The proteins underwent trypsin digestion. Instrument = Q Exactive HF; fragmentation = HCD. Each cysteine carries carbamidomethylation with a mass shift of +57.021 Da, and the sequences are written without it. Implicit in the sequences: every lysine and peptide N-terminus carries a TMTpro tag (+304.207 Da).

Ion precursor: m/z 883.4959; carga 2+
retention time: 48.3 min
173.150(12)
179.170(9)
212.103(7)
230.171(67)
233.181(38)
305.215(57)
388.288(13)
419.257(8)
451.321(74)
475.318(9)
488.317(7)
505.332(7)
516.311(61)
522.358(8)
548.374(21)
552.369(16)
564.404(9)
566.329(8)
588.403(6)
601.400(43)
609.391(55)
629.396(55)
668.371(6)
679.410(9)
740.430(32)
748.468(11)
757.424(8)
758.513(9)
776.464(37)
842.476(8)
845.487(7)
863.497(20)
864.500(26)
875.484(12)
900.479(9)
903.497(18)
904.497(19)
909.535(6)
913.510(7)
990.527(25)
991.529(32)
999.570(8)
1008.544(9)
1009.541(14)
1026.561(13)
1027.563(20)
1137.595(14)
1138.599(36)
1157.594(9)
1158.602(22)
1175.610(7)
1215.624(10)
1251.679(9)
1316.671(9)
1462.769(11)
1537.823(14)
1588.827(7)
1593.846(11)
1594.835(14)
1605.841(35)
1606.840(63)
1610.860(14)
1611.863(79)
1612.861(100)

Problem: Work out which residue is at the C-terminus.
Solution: K = lysine.

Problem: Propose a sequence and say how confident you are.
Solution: {"PNIFSYMGTK": 0.99}

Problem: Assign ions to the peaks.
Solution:
mz,ion
451.321,y1
552.369,y2
609.391,y3
740.430,y4
903.497,y5
990.527,y6
1137.595,y7
516.311,b2
629.396,b3
776.464,b4
863.497,b5
1026.561,b6
1157.594,b7
845.487,b5-H2O
1008.544,b6-H2O
1009.541,b6-NH3
488.317,a2
601.400,a3
748.468,a4
305.215,tag ion
904.497,y5 isotope

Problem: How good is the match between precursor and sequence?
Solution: The calculated m/z equals 883.4938; accordingly, the error equals +2.4 ppm.

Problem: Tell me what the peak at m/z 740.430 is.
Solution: m/z 740.430 corresponds to y4, i.e. the last 4 residues (MGTK), charge 1+.

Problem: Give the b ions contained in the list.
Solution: b2, b3, b4, b5, b6 and b7.

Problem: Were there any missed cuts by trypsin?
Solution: None present.